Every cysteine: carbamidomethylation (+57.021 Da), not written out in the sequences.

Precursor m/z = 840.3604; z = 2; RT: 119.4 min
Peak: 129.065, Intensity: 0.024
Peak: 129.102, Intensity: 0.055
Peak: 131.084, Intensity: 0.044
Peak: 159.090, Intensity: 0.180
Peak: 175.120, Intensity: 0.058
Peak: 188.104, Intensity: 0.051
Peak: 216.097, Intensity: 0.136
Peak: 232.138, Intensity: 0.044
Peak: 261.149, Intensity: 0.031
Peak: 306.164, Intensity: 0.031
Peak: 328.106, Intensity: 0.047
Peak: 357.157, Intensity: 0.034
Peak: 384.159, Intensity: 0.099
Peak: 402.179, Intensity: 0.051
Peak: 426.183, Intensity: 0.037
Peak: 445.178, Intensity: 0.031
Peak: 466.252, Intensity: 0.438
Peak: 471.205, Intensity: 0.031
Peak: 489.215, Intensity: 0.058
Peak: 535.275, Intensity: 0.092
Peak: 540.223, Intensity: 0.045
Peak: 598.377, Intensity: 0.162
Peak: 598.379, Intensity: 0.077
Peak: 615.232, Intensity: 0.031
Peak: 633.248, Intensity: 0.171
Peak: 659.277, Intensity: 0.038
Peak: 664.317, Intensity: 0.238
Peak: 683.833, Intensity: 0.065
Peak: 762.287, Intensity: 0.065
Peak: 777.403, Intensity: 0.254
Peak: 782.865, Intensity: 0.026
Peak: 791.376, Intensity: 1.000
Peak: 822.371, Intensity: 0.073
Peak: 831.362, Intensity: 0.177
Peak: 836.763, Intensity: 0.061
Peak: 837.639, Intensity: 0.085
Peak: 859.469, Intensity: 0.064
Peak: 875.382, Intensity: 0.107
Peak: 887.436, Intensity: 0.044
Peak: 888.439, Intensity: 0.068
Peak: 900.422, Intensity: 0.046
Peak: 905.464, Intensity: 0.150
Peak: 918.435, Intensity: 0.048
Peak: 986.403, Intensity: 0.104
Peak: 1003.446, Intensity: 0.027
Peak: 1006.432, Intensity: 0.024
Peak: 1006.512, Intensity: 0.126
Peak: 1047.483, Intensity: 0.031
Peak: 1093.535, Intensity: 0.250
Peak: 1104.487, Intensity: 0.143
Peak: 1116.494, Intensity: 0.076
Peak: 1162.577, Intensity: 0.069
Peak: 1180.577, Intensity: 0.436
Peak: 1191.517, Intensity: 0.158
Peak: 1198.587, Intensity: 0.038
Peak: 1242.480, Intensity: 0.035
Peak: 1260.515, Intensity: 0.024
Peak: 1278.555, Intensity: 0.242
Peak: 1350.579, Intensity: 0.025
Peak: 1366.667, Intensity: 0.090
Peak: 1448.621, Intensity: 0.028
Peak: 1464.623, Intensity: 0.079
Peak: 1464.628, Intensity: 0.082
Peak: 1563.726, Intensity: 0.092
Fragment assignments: 175.120 is y1; 232.138 is y2; 466.252 is y4; 633.248 is y5; 762.287 is y6; 875.382 is y7; 1003.446 is y8; 1104.487 is y9; 1191.517 is y10; 1278.555 is y11; 1464.628 is y12; 216.097 is b2; 402.179 is b3; 489.215 is b4; 918.435 is b8; 1047.483 is b9; 535.275 is y5-H3PO4; 615.232 is y5-H2O; 664.317 is y6-H3PO4; 777.403 is y7-H3PO4; 905.464 is y8-H3PO4; 986.403 is y8-NH3; 1006.512 is y9-H3PO4; 1093.535 is y10-H3PO4; 1180.577 is y11-H3PO4; 1366.667 is y12-H3PO4; 683.833 is y12-H3PO4 2+; 471.205 is b4-H2O; 659.277 is b6-H2O; 900.422 is b8-H2O; 1116.494 is b10-H3PO4; 188.104 is a2; 791.376 is parent-H3PO4 2+; 831.362 is parent-H2O 2+; 159.090 is imm. W
Suggested sequence: NTWSSTQLES[Phospho]PHGR (0.98)
Calculated mass: 1678.7101 Da; Error: -2.3 ppm; Backbone bonds with an ion: 11 of 13; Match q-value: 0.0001; Measured neutral mass: 1678.706 Da; Residues the ladder does not order: N1-T2, P11-H12

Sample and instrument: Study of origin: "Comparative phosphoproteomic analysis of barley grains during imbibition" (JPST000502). Conditions of this sample: organism: Hordeum vulgare; strain: Golden Promise; material: embryo; extract: phosphopeptide enrichment (HAMMOC, titania). Protein digestion was performed with trypsin. Instrument: TripleTOF 5600.